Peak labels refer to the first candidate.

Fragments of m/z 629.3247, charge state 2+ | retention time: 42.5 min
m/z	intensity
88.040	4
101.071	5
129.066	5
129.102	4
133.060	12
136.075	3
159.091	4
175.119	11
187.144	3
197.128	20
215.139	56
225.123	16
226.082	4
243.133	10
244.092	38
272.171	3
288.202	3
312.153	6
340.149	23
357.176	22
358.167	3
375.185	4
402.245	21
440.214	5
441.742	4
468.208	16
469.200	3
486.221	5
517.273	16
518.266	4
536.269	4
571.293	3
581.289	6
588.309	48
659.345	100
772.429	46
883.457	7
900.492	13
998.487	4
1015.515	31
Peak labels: y6 = 659.345, a2 = 215.139, y5 = 588.309, y7 = 772.429, DQ internal = 244.092, y9 = 1015.515, b3-H2O = 340.149, LDQ internal = 357.176, y3 = 402.245, b4-H2O = 468.208, b2-H2O = 225.123, y4 = 517.273, y8 = 900.492, y1 = 175.119, b2 = 243.133, y8-NH3 = 883.457, b5-H2O = 581.289, b4 = 486.221, imm(Q) = 101.071, y8-H2O^2 = 441.742, imm(D) = 88.040, y9-NH3 = 998.487, y2 = 288.202
Interpretation: ELDQLAADNIR, 50% or EIDQLAADNIR, 50%
Leucine and isoleucine cannot be told apart here.
Measured neutral mass: 1256.635 Da

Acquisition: The sample was taken from Maribacter sp. MAR_2009_72. Sample details: strain: MAR_2009_72 (DSM 29384); material: cells; medium: HaHa_100V with 0.3 g/L casamino acids; treatment: galactose; dose: 2 g/L; time: harvest at OD600 0.25. The peptides result from digestion with trypsin. Recorded with HCD fragmentation (instrument: Q Exactive HF).